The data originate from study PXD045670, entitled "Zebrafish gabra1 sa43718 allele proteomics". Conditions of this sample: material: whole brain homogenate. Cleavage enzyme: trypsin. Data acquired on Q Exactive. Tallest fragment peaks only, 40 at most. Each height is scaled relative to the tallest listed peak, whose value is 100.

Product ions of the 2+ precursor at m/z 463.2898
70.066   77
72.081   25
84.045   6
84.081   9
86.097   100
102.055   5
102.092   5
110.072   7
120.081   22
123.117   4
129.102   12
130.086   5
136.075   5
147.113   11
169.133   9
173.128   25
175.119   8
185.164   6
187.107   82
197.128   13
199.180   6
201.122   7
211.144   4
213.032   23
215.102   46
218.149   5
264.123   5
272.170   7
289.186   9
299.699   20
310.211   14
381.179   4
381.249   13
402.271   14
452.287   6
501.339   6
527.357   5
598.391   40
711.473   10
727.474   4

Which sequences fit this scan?
DVLPVLAAK [0.99]

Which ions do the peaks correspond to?
147.113,y1
218.149,y2
289.186,y3
402.271,y4
501.339,y5
598.391,y6
299.699,y6^2
711.473,y7
215.102,b2
129.102,y1-18
130.086,y1-17
201.122,y2-17
187.107,a2
169.133,int PV-28
197.128,int PV
211.144,int LP
310.211,int VLP
381.249,int PVLA
452.287,int PVLAA
70.066,immonium P
72.081,immonium V
84.081,immonium K-17
86.097,immonium L/I

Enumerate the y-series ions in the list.
y1, y2, y3, y4, y5, y6 and y7.

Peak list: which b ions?
b2.